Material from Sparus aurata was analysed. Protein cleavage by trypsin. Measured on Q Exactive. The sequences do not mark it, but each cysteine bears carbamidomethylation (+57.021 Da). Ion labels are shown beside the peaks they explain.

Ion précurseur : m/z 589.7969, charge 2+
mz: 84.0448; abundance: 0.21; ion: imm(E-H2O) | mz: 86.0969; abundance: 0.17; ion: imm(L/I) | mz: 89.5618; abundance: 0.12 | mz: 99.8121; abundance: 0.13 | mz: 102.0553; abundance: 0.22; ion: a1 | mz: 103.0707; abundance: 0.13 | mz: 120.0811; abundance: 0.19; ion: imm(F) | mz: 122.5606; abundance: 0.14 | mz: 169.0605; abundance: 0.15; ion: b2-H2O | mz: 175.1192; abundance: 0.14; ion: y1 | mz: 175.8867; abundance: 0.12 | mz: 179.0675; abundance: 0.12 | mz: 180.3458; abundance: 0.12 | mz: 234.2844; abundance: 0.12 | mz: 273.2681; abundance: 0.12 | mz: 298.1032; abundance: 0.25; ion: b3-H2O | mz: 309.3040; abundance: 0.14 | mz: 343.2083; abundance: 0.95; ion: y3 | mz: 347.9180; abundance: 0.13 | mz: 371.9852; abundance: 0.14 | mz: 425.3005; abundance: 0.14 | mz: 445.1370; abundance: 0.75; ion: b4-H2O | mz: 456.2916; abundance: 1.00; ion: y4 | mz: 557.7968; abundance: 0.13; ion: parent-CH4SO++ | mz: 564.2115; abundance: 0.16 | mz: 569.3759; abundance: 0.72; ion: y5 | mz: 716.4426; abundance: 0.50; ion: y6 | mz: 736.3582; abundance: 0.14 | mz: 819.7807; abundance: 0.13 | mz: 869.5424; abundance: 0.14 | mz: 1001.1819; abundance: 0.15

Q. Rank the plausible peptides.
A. EGEM[Oxidation]FLLPAR
Est. probability: 0.99